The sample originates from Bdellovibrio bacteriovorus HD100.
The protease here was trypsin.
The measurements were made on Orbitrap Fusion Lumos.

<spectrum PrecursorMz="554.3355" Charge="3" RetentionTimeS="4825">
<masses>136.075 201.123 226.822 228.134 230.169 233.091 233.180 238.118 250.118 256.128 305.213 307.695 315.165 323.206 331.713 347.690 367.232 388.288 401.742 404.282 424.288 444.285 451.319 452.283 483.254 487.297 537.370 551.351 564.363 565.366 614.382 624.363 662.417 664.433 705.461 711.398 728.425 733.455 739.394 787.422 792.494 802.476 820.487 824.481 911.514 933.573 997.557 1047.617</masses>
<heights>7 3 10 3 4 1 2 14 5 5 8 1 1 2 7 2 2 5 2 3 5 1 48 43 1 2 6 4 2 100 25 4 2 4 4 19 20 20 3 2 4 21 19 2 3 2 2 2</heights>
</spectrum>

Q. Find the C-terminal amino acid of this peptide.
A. K (lysine).

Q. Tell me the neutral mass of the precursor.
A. The calculation (m/z − 1.00728) × 3 returns 1659.985 Da.

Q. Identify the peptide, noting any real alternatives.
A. [TMTpro]-FLPASLNYK[TMTpro]
Estimated confidence: 0.99

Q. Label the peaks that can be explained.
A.
  136.075 immonium Y
  201.123 int SL
  228.134 int LN
  238.118 int PAS-H2O
  256.128 int PAS
  305.213 cleaved tag
  307.695 y(2) 2+
  315.165 int SLN
  424.288 a(1)
  451.319 y(1)
  452.283 b(1)
  483.254 int PASLN
  537.370 a(2)
  565.366 b(2)
  614.382 y(2)
  662.417 b(3)
  705.461 a(4)
  711.398 y(3)-NH3
  728.425 y(3)
  733.455 b(4)
  792.494 a(5)
  802.476 b(5)-H2O
  820.487 b(5)
  824.481 y(4)-NH3
  911.514 y(5)-NH3
  933.573 b(6)
  1047.617 b(7)

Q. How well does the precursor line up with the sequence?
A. From the calculated m/z, 554.3355, an error of +0.1 ppm follows.

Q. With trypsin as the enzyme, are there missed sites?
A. No, none.

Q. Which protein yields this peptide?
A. Putative Zn-dependent protease (Bd1975, Q6MLN2), residues 167 to 175.